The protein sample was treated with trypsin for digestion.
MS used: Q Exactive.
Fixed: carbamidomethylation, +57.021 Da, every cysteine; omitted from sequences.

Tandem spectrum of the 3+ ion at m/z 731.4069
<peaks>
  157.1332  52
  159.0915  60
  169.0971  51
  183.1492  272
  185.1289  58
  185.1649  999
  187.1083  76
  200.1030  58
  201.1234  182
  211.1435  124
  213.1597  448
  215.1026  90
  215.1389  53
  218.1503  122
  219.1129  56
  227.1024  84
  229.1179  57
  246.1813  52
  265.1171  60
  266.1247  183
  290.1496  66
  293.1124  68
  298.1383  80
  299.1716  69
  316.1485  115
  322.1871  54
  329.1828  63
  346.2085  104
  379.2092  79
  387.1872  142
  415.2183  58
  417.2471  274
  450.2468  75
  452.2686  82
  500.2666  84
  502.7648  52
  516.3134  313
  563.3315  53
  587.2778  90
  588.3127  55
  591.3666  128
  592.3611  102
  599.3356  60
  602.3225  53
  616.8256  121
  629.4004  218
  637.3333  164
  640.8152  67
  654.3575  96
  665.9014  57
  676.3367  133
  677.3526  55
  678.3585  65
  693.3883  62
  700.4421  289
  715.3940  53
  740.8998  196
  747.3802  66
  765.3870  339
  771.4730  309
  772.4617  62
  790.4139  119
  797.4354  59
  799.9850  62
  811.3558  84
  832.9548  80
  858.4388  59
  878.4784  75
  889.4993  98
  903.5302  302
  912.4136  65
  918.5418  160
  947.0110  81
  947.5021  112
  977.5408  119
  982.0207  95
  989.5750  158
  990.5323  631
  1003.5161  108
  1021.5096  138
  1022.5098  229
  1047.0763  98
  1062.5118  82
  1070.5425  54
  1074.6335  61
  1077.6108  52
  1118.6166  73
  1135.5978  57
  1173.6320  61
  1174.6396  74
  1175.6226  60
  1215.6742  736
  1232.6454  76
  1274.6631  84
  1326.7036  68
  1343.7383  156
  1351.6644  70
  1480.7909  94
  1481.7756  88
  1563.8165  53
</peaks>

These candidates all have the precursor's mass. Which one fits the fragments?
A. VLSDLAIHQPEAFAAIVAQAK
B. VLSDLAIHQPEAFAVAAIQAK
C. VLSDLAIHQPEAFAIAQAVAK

Answer: A
Count the b and y ions that match: 27 for A, 23 for B and 23 for C.

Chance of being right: 0.99
Matched peaks: [(157.13, "int. LA-CO"), (185.13, "int. LA"), (185.16, "a2"), (200.10, "int. AQ"), (201.12, "y2-NH3"), (213.16, "b2"), (218.15, "y2"), (219.11, "int. AF"), (227.10, "int. PE"), (229.12, "int. DL"), (266.12, "int. HQ"), (290.15, "int. AFA"), (298.14, "int. PEA"), (299.17, "int. VAQ"), (316.15, "int. LSD"), (322.19, "int. AIH"), (329.18, "y3-NH3"), (346.21, "y3"), (379.21, "int. IHQ"), (387.19, "int. SDLA"), (415.22, "b4"), (417.25, "y4"), (450.25, "int. AIHQ"), (516.31, "y5"), (599.34, "b6"), (602.32, "b11^2"), (629.40, "y6"), (700.44, "y7"), (740.90, "y14^2"), (771.47, "y8"), (797.44, "y15^2"), (832.95, "y16^2"), (889.50, "y17^2"), (918.54, "y9"), (947.01, "y18^2"), (977.54, "b9"), (982.02, "y19-NH3^2"), (989.58, "y10"), (990.53, "y19^2"), (1047.08, "y20^2"), (1118.62, "y11"), (1215.67, "y12"), (1274.66, "b12"), (1326.70, "y13-NH3"), (1343.74, "y13"), (1480.79, "y14"), (1563.82, "b15")]